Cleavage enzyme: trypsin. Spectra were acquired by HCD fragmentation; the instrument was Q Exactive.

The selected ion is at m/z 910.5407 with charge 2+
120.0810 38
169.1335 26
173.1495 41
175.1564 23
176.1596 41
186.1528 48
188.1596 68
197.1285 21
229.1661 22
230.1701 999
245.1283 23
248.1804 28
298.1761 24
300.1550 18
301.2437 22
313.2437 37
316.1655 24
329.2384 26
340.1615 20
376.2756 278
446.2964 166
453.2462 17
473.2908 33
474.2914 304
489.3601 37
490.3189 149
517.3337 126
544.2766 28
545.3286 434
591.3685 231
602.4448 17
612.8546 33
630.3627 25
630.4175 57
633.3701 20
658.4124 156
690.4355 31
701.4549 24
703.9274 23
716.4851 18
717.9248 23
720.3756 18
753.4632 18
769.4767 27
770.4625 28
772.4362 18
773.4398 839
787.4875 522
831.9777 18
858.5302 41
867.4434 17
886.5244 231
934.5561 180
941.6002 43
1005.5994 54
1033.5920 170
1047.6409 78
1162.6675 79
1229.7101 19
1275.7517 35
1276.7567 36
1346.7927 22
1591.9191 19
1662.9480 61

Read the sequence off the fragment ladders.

The precursor at m/z 910.5407 with charge 2+ has a neutral mass of 1819.067 Da.

y ladder as read from the C-terminus, with water plus a proton (19.018) as the base:
y1 376.2756: +357.2578 = K(+229.16)
y2 490.3189: +114.0433 = N
y3 591.3685: +101.0496 = T
y4 690.4355: +99.0670 = V
y5 787.4875: +97.0520 = P
y6 934.5561: +147.0686 = F
y7 1047.6409: +113.0848 = L/I
y8 1162.6675: +115.0266 = D
y9 1275.7517: +113.0842 = L/I
y10 1346.7927: +71.0410 = A
From the end of the y ladder to the whole peptide (MH+): 473.28 = a gap consistent with F + P, or L/I + M, after taking off the terminal +229.16

b ladder, read from the N-terminal end, beginning with a proton (1.007):
b2 474.2914: +473.2841 = a gap consistent with F + P, or L/I + M, after taking off the terminal +229.16
b3 545.3286: +71.0372 = A
b4 658.4124: +113.0838 = L/I
b5 773.4398: +115.0274 = D
b6 886.5244: +113.0846 = L/I
b7 1033.5920: +147.0676 = F
b9 1229.7101: +196.1181 = a gap consistent with P + V
How far from the last b ion to MH+ minus water? 572.35 = an open gap

Reading, N- to C-terminus: [gap 473.2841]ALDLFPVTNK(+229.16) (unresolved stretches are given as masses). Mass does not tell L from I, so L stands for either.

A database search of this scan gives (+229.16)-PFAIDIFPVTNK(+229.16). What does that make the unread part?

Gap 473.2841 -> (+229.16)-PF (473.284)
The whole peptide comes to 1819.065 Da, against 1819.067 measured.

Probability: 99%
Explained peaks: y1 = 376.2756, y2 = 490.3189, y3 = 591.3685, y4 = 690.4355, y5 = 787.4875, y6 = 934.5561, y7 = 1047.6409, y8 = 1162.6675, y9 = 1275.7517, y10 = 1346.7927, b2 = 474.2914, b3 = 545.3286, b4 = 658.4124, b5 = 773.4398, b6 = 886.5244, b7 = 1033.5920, b9 = 1229.7101, y2-NH3 = 473.2908, y5-H2O = 769.4767, y5-NH3 = 770.4625, a2 = 446.2964, a3 = 517.3337, a4 = 630.4175, a6 = 858.5302, a7 = 1005.5994, int. PV-CO = 169.1335, int. PV = 197.1285, int. FP = 245.1283, int. PVT = 298.1761, int. AID = 300.1550, immonium F = 120.0810, cleaved tag = 230.1701, y9 13C = 1276.7567